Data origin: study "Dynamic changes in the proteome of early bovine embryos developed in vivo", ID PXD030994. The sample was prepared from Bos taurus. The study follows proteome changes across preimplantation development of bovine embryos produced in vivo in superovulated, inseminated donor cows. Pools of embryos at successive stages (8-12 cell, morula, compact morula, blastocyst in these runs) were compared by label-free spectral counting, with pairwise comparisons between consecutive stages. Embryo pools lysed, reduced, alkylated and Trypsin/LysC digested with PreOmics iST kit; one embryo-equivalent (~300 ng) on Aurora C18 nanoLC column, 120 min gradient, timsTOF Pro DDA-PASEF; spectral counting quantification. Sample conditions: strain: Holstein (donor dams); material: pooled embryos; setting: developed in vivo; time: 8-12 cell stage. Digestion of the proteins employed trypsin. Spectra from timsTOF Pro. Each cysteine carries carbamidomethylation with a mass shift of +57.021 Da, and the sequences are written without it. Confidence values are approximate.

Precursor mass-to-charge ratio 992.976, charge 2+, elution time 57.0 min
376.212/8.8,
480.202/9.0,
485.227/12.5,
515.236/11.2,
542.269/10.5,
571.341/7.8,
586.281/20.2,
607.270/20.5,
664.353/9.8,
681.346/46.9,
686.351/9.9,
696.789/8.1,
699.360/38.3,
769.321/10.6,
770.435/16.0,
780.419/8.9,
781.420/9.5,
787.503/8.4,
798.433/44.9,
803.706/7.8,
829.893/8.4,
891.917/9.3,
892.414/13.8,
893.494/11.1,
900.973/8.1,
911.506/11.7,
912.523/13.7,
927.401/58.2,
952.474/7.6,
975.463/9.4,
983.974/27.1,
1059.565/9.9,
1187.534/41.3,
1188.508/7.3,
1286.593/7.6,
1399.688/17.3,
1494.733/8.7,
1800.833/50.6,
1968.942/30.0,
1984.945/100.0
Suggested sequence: AIQDGTIVLM(ox)GTYDDGATK - confident
Modified residues: oxidation on M10; Theoretical neutral mass: 1983.9459 Da; Matched intensity: 74%; Backbone bonds with an ion: 10 of 18; Protein: Protein FAM3C (FAM3C, A5PKI3); Neutral mass: 1983.937 Da; Order not fixed by the main ion series: A1-I2, Q3-G5, G11-T12, Y13-D14, G16-K19
What each peak is:
- y4, 376.212
- y7, 769.321
- y9, 927.401
- y11, 1187.534
- y12, 1286.593
- y13, 1399.688
- y17, 1800.833
- b5, 485.227
- b6, 586.281
- b7, 699.360
- b8, 798.433
- b9, 911.506
- b14, 1494.733
- y17-H2O^2+, 891.917
- y17-NH3^2+, 892.414
- b7-H2O, 681.346
- b8-H2O, 780.419
- b8-NH3, 781.420
- b9-H2O, 893.494
- a8, 770.435
- parent-H2O^2+, 983.974
- parent, 1984.945